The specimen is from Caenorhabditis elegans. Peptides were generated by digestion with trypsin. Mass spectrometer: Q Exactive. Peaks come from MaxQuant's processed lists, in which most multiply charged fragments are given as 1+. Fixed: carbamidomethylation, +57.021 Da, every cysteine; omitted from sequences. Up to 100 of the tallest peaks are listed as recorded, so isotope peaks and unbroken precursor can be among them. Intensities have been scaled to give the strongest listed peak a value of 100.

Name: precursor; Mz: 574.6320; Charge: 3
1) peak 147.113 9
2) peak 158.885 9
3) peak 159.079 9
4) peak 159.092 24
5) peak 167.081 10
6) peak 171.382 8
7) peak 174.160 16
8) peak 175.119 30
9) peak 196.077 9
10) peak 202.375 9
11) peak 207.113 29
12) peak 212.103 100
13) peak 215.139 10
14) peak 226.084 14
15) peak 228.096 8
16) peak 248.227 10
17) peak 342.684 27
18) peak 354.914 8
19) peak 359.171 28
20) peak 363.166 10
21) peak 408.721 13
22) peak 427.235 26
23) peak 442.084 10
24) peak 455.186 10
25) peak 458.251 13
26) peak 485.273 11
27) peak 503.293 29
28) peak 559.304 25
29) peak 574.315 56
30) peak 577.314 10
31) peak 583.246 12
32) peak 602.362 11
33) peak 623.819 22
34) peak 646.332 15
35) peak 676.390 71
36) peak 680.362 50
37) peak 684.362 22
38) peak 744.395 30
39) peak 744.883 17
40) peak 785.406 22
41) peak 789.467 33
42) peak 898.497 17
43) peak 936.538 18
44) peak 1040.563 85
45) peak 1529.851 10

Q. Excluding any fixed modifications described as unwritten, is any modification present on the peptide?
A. No modification to report.

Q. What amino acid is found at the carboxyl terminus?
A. That is arginine (R).

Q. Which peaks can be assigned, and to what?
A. 175.119 = y1 +R; 408.721 = y7++; 458.251 = y8++ +V; 559.304 = y10++ +TT; 623.819 = y11++ +E; 680.362 = y12++ +L; 744.395 = y13++ +Q; 363.166 = b3 +YAQ; 207.113 = a2

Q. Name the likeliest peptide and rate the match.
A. YAQLETTVGEIDRAR (99%)

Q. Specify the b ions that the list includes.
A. b3.

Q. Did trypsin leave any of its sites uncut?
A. 1 missed: after R13.